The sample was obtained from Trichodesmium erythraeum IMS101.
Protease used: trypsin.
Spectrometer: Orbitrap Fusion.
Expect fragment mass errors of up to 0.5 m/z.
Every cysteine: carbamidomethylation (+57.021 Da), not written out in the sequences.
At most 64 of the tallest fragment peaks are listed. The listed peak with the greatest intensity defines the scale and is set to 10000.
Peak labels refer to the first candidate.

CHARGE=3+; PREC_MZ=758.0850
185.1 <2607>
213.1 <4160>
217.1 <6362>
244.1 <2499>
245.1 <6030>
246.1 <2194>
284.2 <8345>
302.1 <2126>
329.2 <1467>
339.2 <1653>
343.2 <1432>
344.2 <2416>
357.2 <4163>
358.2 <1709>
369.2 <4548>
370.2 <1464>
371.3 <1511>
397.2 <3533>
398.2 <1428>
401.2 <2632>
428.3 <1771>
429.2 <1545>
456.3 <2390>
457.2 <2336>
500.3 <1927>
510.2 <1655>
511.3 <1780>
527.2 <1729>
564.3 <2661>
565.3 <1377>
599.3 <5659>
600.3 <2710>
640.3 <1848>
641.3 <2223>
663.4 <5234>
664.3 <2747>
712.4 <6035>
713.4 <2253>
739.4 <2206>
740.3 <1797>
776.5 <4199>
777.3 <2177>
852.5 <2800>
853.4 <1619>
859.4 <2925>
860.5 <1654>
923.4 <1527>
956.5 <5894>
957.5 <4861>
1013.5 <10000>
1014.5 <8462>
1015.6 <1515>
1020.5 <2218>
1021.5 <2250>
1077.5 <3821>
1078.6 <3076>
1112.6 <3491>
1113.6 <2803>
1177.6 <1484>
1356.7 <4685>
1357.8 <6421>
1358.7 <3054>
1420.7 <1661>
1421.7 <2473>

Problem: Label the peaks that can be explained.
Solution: 564.3 = y4, 663.4 = y5 +V, 776.5 = y6 +I, 923.4 = y7 +F, 1020.5 = y8 +P, 1077.5 = y9 +G, 1420.7 = y12 +PFV, 213.1 = b2 +IV, 357.2 = b4 +SG, 456.3 = b5 +V, 739.4 = b8 +PDA, 852.5 = b9 +I, 1021.5 = y19-H2O++, 339.2 = b4-H2O, 185.1 = a2, 329.2 = a4, 428.3 = a5, 664.3 = y5 isotope, 777.3 = y6 isotope, 853.4 = b9 isotope, 1078.6 = y9 isotope

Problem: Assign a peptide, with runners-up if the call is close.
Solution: IVSGVPDAIPFVGPFIVELM(+15.99)R (secure, 99%)